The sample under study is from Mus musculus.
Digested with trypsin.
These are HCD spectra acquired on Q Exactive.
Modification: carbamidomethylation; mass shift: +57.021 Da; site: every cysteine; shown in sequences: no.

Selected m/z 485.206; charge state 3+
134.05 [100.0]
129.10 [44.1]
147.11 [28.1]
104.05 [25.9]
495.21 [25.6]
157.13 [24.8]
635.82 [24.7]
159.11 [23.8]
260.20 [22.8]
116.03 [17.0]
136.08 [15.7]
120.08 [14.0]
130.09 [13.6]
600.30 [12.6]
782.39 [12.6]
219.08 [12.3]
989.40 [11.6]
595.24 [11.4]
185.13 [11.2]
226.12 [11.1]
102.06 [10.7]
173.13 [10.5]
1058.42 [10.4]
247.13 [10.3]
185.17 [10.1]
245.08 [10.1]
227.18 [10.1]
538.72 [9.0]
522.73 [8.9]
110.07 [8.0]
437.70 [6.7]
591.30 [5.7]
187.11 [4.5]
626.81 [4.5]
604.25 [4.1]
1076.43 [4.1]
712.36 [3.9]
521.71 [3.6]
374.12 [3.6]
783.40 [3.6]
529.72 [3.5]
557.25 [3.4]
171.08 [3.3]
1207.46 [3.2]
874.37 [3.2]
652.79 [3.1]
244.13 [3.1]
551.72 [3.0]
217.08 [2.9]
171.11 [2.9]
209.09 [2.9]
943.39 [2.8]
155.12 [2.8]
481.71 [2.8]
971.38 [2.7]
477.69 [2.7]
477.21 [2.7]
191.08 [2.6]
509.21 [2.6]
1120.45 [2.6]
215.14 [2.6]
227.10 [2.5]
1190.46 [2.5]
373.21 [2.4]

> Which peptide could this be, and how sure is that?
DKKDEEEDMSLD, very high

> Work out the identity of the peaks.
102.06,imm. E
104.05,imm. M
116.03,y1-H2O
134.05,y1
226.12,b2-H2O
227.10,b2-NH3
244.13,b2
247.13,y2
374.12,int. DEE
437.70,b7²⁺
495.21,b8²⁺
551.72,b9-H2O²⁺
595.24,b10-H2O²⁺
604.25,b10²⁺
874.37,b7
971.38,b8-H2O
989.40,b8
1120.45,b9
1190.46,b10-NH3
1207.46,b10

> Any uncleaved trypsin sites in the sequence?
2 left uncut: after K2 and K3.

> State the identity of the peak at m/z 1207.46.
Identity of m/z 1207.46: b10 - the first 10 residues (DKKDEEEDMS), charge 1+.

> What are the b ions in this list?
b2, b7, b8, b9 and b10.

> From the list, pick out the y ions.
y1 and y2.